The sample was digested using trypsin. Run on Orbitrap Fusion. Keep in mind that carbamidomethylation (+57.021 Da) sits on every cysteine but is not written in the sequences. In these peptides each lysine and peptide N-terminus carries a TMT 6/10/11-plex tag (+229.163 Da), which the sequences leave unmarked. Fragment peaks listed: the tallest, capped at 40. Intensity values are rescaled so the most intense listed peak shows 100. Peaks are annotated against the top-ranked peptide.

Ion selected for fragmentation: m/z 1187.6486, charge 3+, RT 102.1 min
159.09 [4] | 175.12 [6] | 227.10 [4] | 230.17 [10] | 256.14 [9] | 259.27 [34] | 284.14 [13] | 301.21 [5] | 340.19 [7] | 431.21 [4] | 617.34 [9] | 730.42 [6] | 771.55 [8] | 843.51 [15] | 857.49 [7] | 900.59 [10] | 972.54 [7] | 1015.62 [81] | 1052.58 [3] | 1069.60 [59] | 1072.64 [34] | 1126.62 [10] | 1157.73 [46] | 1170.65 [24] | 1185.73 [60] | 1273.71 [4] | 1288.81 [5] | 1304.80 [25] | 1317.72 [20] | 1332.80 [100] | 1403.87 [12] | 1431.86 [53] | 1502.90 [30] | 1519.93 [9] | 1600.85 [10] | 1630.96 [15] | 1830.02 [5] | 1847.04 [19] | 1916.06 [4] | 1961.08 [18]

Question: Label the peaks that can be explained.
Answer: 159.09 -> imm W; 175.12 -> y1; 227.10 -> internal PE; 230.17 -> intact tag; 256.14 -> internal PW-CO; 284.14 -> internal PW; 301.21 -> b1; 340.19 -> internal PEL; 431.21 -> internal PWF; 617.34 -> y5; 730.42 -> y6; 771.55 -> b3; 843.51 -> y7; 857.49 -> b12-H2O++; 900.59 -> b4; 972.54 -> y8; 1015.62 -> b5; 1052.58 -> y9-NH3; 1069.60 -> y9; 1072.64 -> b6; 1157.73 -> a7; 1170.65 -> y10; 1185.73 -> b7; 1304.80 -> a8; 1317.72 -> y11; 1332.80 -> b8; 1403.87 -> a9; 1431.86 -> b9; 1502.90 -> b10; 1600.85 -> y13; 1630.96 -> b11; 1830.02 -> b13-NH3; 1847.04 -> b13; 1961.08 -> b14

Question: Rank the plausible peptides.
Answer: ALKEDGIFVAQTDNPWFTPELITNVQR
Chance of being right: 99%

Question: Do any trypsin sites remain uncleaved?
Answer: Yes: after K3 (1 in all).

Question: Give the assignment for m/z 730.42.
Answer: m/z 730.42 is assigned as y6, that is, the last 6 residues (ITNVQR), charge 1+.

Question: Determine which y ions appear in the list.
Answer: y1, y5, y6, y7, y8, y9, y10, y11 and y13.